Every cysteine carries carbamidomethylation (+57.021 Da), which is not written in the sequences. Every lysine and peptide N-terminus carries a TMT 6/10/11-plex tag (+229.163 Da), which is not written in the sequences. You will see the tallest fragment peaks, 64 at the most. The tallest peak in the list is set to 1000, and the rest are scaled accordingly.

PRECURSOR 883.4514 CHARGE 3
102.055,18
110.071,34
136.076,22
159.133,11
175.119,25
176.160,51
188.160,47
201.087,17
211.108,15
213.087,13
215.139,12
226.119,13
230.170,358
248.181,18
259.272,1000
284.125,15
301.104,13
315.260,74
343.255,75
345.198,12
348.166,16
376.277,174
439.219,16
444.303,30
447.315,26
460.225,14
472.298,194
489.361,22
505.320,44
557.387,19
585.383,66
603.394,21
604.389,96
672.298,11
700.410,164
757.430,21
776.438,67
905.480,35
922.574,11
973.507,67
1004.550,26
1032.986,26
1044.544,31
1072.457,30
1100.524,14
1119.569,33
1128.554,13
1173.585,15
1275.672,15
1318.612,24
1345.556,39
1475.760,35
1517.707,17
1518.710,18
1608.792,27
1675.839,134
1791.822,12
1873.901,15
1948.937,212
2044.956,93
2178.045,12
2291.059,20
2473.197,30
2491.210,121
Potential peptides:
  LEIN(deam)GTDAEAERDVEGDVEK, very strong
Precursor error: +3.5 ppm
Share of listed intensity explained: 54%
Backbone bonds with an ion: 16 of 19
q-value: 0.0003
From protein: Electron transfer flavoprotein subunit beta (etfB, P94550)
Taxon: Bacillus subtilis
Order taken from the database: T6-D7, A10-E11, G16-D17
Identified fragments:
tag ion	230.170
y16	1948.937
b2	472.298
y1	376.277
b4	700.410
y13	1675.839
y3	604.389
b17	2044.956
b1	343.255
a1	315.260
y5	776.438
b7	973.507
b3	585.383
y2	505.320
y6	905.480
y11	1475.760
y8	1119.569
b8	1044.544
a2	444.303
y7	1004.550
b5	757.430
a3	557.387
imm E	102.055
int(AE)	201.087
y15-H2O	1873.901
y9	1275.672
b9	1173.585

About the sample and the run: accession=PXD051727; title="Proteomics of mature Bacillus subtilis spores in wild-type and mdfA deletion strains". The material is from Bacillus subtilis PY79. Sample conditions: strain: PY79; material: mature spores; extract: high pH reversed-phase peptide fraction; fraction: 1. The digestion used trypsin. MS used: Orbitrap Fusion.